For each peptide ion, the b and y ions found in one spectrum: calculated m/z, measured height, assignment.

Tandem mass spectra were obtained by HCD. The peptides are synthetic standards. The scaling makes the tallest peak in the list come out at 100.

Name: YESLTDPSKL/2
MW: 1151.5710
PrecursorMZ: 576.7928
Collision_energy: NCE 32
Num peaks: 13
132.102 3 y1
260.197 19 y2
293.113 57 b2
347.229 8 y3
380.145 20 b3
444.282 100 y4
493.229 1 b4
559.309 14 y5
660.356 28 y6
709.304 2 b6
773.440 13 y7
860.472 91 y8
989.515 18 y9

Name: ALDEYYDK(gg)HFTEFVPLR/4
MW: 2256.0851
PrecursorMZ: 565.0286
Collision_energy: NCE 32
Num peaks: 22
175.119 16 y1
185.128 14 b2
193.132 15 y3++
288.203 9 y2
300.155 9 b3
385.256 100 y3
429.198 6 b4
484.324 9 y4
573.309 4 y9++
592.261 2 b5
610.305 3 y13+++
631.393 9 y5
694.378 7 y10++
749.336 2 b11++
751.891 8 y11++
760.435 8 y6
813.857 2 b12++
833.423 10 y12++
861.483 7 y7
914.954 11 y13++
1008.551 6 y8
1145.610 4 y9

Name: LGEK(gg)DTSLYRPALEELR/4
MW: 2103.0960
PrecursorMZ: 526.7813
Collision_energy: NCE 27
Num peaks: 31
171.113 4 b2
175.119 3 y1
288.203 12 y2
300.155 2 b3
329.164 3 b5++
379.688 5 b6++
417.246 9 y3
420.575 3 y10+++
423.204 2 b7++
483.268 1 y12+++
492.285 6 y8++
542.293 3 b4
546.288 11 y4
573.817 100 y9++
602.323 6 y14+++
630.359 82 y10++
639.328 9 b10++
644.002 1 b16+++
645.337 6 y15+++
657.320 9 b5
659.372 2 y5
664.345 28 y16+++
673.875 73 y11++
723.373 10 b12++
724.399 13 y12++
730.409 1 y6
758.368 5 b6
779.915 3 b13++
781.912 8 y13++
845.400 10 b7
902.981 2 y14++

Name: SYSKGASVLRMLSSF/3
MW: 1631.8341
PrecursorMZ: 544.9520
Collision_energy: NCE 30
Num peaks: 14
166.086 100 y1
251.103 11 b2
253.118 24 y2
338.135 4 b3
340.150 3 y3
525.291 9 b10++
590.811 9 b11++
647.353 14 b12++
648.361 7 y12++
681.320 6 b7
690.869 13 b13++
691.877 9 y13++
734.385 13 b14++
853.460 6 y7

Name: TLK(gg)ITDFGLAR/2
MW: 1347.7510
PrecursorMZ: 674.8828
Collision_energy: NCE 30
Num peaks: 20
175.119 10 y1
215.139 10 b2
246.156 4 y2
359.240 1 y3
390.206 16 y7++
416.262 10 y4
457.277 62 b3
467.256 2 b7++
563.330 29 y5
567.817 76 y9++
570.361 14 b4
624.359 12 y10++
671.409 2 b5
678.357 17 y6
779.405 99 y7
786.436 3 b6
892.489 100 y8
933.504 2 b7
1103.609 1 b9
1134.627 36 y9

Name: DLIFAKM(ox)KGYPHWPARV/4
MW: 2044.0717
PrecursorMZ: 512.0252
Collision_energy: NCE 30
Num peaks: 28
118.086 3 y1
221.642 5 y4++
229.118 34 b2
314.682 4 y5++
342.202 8 b3
345.224 1 y3
383.211 1 y6++
431.738 7 y7++
442.277 59 y4
473.248 2 b12+++
489.271 2 b4
495.931 7 y12+++
519.610 18 y13+++
535.275 4 b13+++
541.780 4 y9++
568.633 87 y14+++
605.828 3 y10++
606.328 100 y15+++
628.357 16 y5
644.022 2 y16+++
679.345 5 y11++
709.368 20 b12++
743.393 3 y12++
765.415 2 y6
778.911 6 y13++
802.408 1 b13++
852.446 2 y14++
862.468 2 y7

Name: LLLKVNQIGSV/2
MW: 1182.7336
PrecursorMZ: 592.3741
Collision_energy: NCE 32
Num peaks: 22
118.086 48 y1
205.118 90 y2
227.175 98 b2
262.140 33 y3
340.259 13 b3
375.224 13 y4
405.266 32 b7++
461.808 2 b8++
468.354 7 b4
490.319 4 b9++
503.282 2 y5
533.835 2 b10++
567.423 21 b5
617.325 2 y6
681.466 17 b6
809.524 100 b7
844.489 18 y8
922.608 24 b8
957.573 46 y9
979.630 15 b9
1066.662 5 b10
1070.657 6 y10

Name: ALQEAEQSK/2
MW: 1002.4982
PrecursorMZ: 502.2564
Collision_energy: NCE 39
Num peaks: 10
147.113 100 y1
185.128 48 b2
234.145 64 y2
313.187 8 b3
362.203 40 y3
442.230 4 b4
491.246 44 y4
562.283 84 y5
691.326 68 y6
819.384 32 y7

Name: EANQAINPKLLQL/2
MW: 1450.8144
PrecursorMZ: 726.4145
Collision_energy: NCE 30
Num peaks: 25
132.102 10 y1
201.087 17 b2
260.160 38 y2
315.130 19 b3
373.245 9 y3
443.188 25 b4
483.754 1 b9++
486.329 3 y4
514.226 53 b5
540.296 2 b10++
596.838 2 b11++
614.424 15 y5
627.310 18 b6
660.867 2 b12++
711.476 100 y6
741.353 10 b7
825.519 55 y7
838.405 1 b8
938.603 38 y8
966.500 2 b9
1009.640 35 y9
1079.584 17 b10
1137.699 6 y10
1192.668 23 b11
1251.742 3 y11

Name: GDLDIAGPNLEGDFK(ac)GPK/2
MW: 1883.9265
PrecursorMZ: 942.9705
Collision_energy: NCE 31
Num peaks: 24
147.113 1 y1
173.056 11 b2
244.166 9 y2
286.140 35 b3
301.187 31 y3
401.167 99 b4
471.293 29 y4
514.251 21 b5
585.288 10 b6
618.361 45 y5
622.320 15 y11++
642.309 10 b7
650.830 4 y12++
686.349 3 y13++
733.388 9 y6
790.409 63 y7
919.452 49 y8
1032.536 24 y9
1146.579 10 y10
1243.632 63 y11
1300.653 100 y12
1371.690 69 y13
1484.774 3 y14
1599.801 1 y15

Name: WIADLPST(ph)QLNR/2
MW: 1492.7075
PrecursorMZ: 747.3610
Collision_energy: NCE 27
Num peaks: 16
175.119 5 y1
289.162 6 y2
300.171 37 b2
371.208 8 b3
402.246 4 y3
448.205 11 y7++
486.235 28 b4
504.747 4 y8++
530.305 9 y4
597.779 7 y10++
599.319 17 b5
895.403 100 y7
1008.487 25 y8
1123.514 17 y9
1194.551 64 y10
1307.635 4 y11

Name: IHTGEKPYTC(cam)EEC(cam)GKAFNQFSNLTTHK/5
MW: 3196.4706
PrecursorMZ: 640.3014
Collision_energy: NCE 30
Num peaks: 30
147.113 13 y1
251.150 91 b2
284.172 24 y2
300.179 3 y5++
352.198 13 b3
357.201 3 y6++
385.219 20 y3
400.717 12 y7++
463.740 2 b8++
474.251 6 y8++
486.267 51 y4
514.264 2 b9++
538.262 6 b5
594.279 11 b10++
599.351 29 y5
621.278 5 b16+++
658.801 15 b11++
666.357 9 b6
670.301 18 b17+++
708.316 37 b18+++
713.394 50 y6
723.322 16 b12++
724.326 13 y18+++
751.002 11 b19+++
800.426 100 y7
803.337 6 b13++
831.848 13 b14++
938.427 5 b24+++
947.495 20 y8
1061.970 3 b18++